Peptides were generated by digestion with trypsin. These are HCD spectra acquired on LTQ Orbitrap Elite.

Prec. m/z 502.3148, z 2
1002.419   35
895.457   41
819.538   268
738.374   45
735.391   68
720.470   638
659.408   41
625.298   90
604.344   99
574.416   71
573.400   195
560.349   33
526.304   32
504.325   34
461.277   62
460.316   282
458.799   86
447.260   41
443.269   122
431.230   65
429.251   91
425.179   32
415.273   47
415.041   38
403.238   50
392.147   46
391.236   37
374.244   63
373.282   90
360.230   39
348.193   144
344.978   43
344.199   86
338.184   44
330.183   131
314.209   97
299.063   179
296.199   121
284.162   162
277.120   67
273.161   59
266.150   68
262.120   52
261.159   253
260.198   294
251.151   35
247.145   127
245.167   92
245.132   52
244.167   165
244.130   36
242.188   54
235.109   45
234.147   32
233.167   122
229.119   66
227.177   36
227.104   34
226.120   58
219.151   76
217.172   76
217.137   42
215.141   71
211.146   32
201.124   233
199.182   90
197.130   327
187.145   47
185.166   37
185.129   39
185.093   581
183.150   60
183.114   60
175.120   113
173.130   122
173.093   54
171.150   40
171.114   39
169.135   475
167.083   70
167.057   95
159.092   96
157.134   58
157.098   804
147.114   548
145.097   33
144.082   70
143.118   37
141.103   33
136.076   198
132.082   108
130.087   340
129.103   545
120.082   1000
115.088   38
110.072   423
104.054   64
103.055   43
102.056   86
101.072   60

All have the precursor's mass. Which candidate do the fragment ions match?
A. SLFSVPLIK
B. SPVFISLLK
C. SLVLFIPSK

B, i.e. SPVFISLLK. The b and y ions that match come to 6 for A, 11 for B and 5 for C.

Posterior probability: 99%
Ions assigned: Imm-F (120.082), y1-H2O (129.103), y1-NH3 (130.087), y1 (147.114), a2 (157.098), b2-H2O (167.083), PV-CO internal (169.135), IS-CO internal (173.130), IS-H2O internal (183.114), b2 (185.093), PV internal (197.130), LL-CO internal (199.182), IS internal (201.124), VF-CO internal (219.151), LL internal (227.177), FI-CO internal (233.167), y2-H2O (242.188), VF internal (247.145), y2 (260.198), FI internal (261.159), b3-H2O (266.150), b3 (284.162), ISL-H2O internal (296.199), ISL internal (314.209), FIS-H2O internal (330.183), PVF internal (344.199), FIS internal (348.193), VFI internal (360.230), y3 (373.282), a4 (403.238), b4 (431.230), VFIS internal (447.260), y8++ (458.799), y4 (460.316), FISL internal (461.277), b5-H2O (526.304), y5 (573.400), y6 (720.470), y7 (819.538)